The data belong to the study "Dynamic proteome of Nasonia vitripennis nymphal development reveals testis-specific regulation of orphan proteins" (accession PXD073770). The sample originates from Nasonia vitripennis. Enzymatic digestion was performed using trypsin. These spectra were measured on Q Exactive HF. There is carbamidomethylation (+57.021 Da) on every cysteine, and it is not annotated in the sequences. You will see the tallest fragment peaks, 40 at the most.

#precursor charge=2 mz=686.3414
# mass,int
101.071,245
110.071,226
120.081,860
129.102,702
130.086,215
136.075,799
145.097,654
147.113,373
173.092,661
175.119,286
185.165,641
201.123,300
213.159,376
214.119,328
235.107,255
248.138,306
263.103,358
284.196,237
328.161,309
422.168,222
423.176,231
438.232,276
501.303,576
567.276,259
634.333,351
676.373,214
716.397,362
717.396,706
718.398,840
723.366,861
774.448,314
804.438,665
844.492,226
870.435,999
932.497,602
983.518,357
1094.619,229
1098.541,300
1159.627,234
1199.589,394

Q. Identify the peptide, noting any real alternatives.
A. TATDLFGVEGSFK
Confidence: 0.99

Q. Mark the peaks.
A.
870.435 y8+
723.366 y7+
120.081 imm(F)
129.102 y1-H2O+
173.092 b2+
145.097 a2+
1199.589 y11+
147.113 y1+
983.518 y9+
1098.541 y10+
438.232 y4+
567.276 y5+
130.086 y1-NH3+
Likely also present: VNNLQGILNTMR/2 at m/z 686.87, with y1+ 175.119, b2+ 214.119, b3+ 328.161, y5+ 634.333, y7+ 804.438, y8+ 932.497, y10+ 1159.627